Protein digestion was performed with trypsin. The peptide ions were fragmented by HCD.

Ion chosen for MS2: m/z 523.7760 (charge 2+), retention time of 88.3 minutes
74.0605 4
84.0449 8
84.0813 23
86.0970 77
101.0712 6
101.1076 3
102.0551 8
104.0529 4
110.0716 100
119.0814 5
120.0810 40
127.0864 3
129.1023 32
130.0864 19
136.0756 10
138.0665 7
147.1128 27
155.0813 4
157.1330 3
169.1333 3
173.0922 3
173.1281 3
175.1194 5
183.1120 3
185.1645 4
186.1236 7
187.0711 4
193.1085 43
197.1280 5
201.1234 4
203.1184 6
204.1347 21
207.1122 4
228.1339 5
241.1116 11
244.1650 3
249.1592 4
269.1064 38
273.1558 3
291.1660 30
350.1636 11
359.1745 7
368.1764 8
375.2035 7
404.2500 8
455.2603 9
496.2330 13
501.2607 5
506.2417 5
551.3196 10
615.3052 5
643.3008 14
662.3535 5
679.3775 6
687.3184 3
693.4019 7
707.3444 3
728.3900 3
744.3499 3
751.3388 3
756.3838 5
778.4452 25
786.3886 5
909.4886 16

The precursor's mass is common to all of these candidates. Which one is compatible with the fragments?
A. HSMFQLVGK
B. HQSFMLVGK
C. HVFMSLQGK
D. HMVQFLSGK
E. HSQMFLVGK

D

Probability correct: 99%
Fragment assignments:
imm H	110.0716
imm L/I	86.0970
imm F	120.0810
b2	269.1064
y1-H2O	129.1023
y3	291.1660
y1	147.1128
y7	778.4452
imm K-NH3	84.0813
y2	204.1347
y1-NH3	130.0864
y8	909.4886
b5	643.3008
b4	496.2330
a2	241.1116
b3-H2O	350.1636
y5	551.3196
y4	404.2500
imm Q-NH3	84.0449
b3	368.1764
internal-VQF	375.2035
internal-MVQ	359.1745
y2-H2O	186.1236
y6	679.3775
imm Q	101.0712
y6-NH3	662.3535
a5	615.3052
internal-VQ	228.1339
b6	756.3838
internal-MVQF	506.2417
internal-LS	201.1234
imm M	104.0529
internal-LS-H2O	183.1120
a6	728.3900
internal-LS-CO	173.1281
y3-H2O	273.1558
imm K	101.1076